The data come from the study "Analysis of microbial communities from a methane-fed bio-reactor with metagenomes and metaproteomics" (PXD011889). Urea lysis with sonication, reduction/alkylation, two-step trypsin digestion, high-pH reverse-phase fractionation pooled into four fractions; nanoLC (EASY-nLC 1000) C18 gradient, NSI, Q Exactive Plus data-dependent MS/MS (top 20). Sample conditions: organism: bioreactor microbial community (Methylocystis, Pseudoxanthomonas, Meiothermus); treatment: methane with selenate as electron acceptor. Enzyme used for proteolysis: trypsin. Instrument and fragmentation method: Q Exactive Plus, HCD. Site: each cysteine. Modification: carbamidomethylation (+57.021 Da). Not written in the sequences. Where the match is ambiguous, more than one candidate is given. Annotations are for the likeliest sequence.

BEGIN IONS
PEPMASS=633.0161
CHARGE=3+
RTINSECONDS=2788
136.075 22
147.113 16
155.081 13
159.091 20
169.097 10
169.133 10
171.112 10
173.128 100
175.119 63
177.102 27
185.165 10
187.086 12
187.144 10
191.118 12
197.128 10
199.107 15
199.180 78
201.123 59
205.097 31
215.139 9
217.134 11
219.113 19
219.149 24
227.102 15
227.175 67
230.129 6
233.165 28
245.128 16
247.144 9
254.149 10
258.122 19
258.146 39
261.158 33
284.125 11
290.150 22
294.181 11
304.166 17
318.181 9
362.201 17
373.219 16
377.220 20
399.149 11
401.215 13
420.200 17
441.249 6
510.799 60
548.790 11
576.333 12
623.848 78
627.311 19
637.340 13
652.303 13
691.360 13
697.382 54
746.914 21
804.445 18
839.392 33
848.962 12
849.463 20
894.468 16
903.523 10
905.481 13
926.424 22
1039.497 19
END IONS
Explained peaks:
- 173.13: a2
- 623.85: y11(2+)
- 175.12: y1
- 510.80: y9(2+)
- 201.12: b2
- 697.38: y12(2+)
- 258.15: b3
- 746.91: y13(2+)
- 849.46: y15(2+)+i
- 304.17: internal-GFV
- 401.22: y3
- 637.34: y5-NH3
- 848.96: y15(2+)
- 284.13: internal-PEG
- 254.15: internal-GPV
- 318.18: internal-LGF
Match: SLGFVFPEGPVLPRPER
Estimated confidence: 99%
Lower-ranked matches: none in contention
Molecular formula: C89H137N23O23 | Theoretical neutral mass: 1896.0258 Da | Backbone bonds with an ion: 8 of 16 | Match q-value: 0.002 | From protein: ATP-dependent Clp protease ATP-binding subunit ClpA (clpA, A0ABX6EH39) | Precursor neutral mass: 1896.026 Da | Stretches of unproven order: S1-L2, P7-E8, G9-R14, P15-E16